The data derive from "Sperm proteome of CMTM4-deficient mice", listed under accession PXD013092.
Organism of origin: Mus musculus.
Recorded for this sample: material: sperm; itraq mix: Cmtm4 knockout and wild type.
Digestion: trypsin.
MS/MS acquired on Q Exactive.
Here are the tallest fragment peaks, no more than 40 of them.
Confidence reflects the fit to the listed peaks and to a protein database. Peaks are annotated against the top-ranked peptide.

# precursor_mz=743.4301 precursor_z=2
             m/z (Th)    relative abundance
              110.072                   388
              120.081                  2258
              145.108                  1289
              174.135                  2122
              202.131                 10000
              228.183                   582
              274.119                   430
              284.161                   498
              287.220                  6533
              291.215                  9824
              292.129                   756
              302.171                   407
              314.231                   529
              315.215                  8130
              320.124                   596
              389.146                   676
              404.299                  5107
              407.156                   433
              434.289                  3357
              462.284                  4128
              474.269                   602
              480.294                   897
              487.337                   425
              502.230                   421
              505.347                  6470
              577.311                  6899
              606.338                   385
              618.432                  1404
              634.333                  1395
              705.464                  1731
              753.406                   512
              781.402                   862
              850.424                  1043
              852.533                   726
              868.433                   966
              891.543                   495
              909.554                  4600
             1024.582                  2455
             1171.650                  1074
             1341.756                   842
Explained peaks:
* 291.215 = y1 +K(itraq4)
* 404.299 = y2 +L
* 505.347 = y3 +T
* 618.432 = y4 +I
* 705.464 = y5 +S
* 852.533 = y6 +F
* 909.554 = y7 +G
* 1024.582 = y8 +N(deam)
* 1171.650 = y9 +F
* 202.131 = b1 +(itraq4)-G
* 315.215 = b2 +I
* 462.284 = b3 +F
* 577.311 = b4 +N(deam)
* 634.333 = b5 +G
* 781.402 = b6 +F
* 868.433 = b7 +S
* 487.337 = y3-H2O
* 891.543 = y7-H2O
* 850.424 = b7-H2O
* 174.135 = a1
* 287.220 = a2
* 434.289 = a3
* 606.338 = a5
* 753.406 = a6
* 274.119 = int(GFS-H2O)
* 284.161 = int(SIT-H2O)
* 292.129 = int(GFS)
* 302.171 = int(SIT)
* 320.124 = int(FN(deam)G)
* 407.156 = int(N(deam)GFS)
* 120.081 = F immonium
* 145.108 = intact tag
Peptide: (itraq4)-GIFN(deam)GFSITLK(itraq4)
Conf.: 0.99
Mods: an iTRAQ 4-plex tag on the N-terminus, deamidation on N4 and an iTRAQ 4-plex tag on K11
Elemental formula: C65[13C]6H112N14[15N]2O18
Mass error: -1.8 ppm
Share of listed intensity explained: 95%
Backbone bonds with an ion: 10 of 10
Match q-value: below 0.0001
Protein match: Solute carrier family 25 member 3 (Slc25a3, Q8VEM8)
Residues: 97-107
Residues the ladder does not order: none